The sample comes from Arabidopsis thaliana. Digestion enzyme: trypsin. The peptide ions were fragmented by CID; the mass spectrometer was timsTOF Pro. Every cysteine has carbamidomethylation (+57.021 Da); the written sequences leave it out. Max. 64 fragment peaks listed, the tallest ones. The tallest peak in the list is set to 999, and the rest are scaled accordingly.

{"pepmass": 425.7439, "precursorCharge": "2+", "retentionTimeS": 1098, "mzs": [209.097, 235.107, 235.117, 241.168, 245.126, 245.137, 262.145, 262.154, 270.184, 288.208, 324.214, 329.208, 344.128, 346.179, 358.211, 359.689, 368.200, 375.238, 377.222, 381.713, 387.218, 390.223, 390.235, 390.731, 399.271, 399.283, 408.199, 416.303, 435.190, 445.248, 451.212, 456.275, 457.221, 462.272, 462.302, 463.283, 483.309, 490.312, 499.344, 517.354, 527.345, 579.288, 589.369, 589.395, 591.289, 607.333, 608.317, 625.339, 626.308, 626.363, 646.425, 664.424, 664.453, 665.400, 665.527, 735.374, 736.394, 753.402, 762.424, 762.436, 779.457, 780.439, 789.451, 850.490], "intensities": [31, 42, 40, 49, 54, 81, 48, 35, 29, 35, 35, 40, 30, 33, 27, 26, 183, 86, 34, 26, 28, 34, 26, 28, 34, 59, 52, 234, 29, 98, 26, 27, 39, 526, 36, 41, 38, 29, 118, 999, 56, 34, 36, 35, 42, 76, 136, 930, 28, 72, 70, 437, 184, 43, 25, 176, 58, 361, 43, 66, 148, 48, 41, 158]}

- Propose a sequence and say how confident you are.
  ADFTKLR
Conf.: very high

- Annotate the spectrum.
  517.354 y4, 664.424 y5, 416.303 y3, 850.490 precursor, 779.457 y6, 499.344 y4-H2O, 646.425 y5-H2O, 762.424 y6-NH3, 288.208 y2, 377.222 internal FTK, 390.223 y6^2+, 399.271 y3-NH3, 435.190 b4, 490.312 internal FTKL, 381.713 y6-NH3^2+

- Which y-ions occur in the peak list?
  y2, y3, y4, y5 and y6.

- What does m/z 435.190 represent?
  mz=435.190; ion=b4; description=the first 4 residues (ADFT), charge 1+